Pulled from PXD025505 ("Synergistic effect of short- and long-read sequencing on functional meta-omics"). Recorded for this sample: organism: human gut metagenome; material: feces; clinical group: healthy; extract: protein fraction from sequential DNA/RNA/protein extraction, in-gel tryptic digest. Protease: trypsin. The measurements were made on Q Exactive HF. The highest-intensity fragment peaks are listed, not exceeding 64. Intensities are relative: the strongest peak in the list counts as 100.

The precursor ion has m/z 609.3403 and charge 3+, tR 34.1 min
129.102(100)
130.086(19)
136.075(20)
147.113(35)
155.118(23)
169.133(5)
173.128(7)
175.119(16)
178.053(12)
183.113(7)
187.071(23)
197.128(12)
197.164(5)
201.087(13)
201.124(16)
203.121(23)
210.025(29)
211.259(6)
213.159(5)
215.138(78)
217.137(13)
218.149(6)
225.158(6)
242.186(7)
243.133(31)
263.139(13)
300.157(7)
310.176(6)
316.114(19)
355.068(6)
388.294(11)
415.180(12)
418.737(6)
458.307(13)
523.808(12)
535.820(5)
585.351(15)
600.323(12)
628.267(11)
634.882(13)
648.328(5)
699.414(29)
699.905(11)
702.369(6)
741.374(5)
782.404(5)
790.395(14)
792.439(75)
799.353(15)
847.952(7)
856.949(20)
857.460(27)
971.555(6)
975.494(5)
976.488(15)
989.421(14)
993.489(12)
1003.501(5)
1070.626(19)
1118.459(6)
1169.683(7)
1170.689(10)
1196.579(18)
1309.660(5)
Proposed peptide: LEGEEVVVTRPNDLKK
Posterior probability: 0.99
Modifications: none; Elemental formula: C79H136N22O27; Share of listed intensity explained: 51%; Backbone bonds with an ion: 10 of 15; Observed mass: 1824.999 Da; Order not fixed by the main ion series: T9-D13, L14-K15
Peak labels:
  147.113 y1
  388.294 y3
  971.555 y8
  1070.626 y9
  535.820 y9 2+
  1169.683 y10
  585.351 y10 2+
  634.882 y11 2+
  699.414 y12 2+
  792.439 y14 2+
  856.949 y15 2+
  243.133 b2
  300.157 b3
  129.102 y1-H2O
  130.086 y1-NH3
  600.323 y5-NH3
  847.952 y15-H2O 2+
  215.138 a2
  316.114 internal EGE
  415.180 internal GEEV